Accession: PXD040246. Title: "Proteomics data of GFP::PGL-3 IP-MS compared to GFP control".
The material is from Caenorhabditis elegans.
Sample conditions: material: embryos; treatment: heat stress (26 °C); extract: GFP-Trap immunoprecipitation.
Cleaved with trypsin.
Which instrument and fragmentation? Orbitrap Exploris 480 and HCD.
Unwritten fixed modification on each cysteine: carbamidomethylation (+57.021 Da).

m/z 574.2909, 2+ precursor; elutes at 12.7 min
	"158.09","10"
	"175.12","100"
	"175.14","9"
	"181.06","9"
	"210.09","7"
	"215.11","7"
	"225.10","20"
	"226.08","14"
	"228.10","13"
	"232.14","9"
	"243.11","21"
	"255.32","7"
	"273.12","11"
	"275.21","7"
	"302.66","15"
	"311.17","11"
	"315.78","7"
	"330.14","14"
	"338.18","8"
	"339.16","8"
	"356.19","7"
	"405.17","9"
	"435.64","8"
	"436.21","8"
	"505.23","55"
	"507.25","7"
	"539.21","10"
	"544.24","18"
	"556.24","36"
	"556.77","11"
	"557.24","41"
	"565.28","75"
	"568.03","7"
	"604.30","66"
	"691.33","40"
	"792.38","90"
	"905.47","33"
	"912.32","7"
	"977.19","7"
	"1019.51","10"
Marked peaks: 158.09 y1-NH3, 175.12 y1, 215.11 a2, 225.10 b2-H2O, 226.08 b2-NH3, 243.11 b2, 302.66 y6(2+), 338.18 b3-H2O, 339.16 b3-NH3, 356.19 b3, 436.21 y4, 507.25 y5, 565.28 prec-H2O(2+), 604.30 y6, 691.33 y7, 792.38 y8, 905.47 y9, 1019.51 y10
Suggested sequence: QNITSPASSSR - 99%
Error: +3.8 ppm | Share of listed intensity explained: 63% | Cleavages seen: 8 of 10 | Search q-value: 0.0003 | Protein: Ral GTPase-activating protein subunit alpha/beta N-terminal domain-containing protein (hgap-2, A0A1I6CM66) | Taxon: Caenorhabditis elegans | Measured neutral mass: 1146.567 Da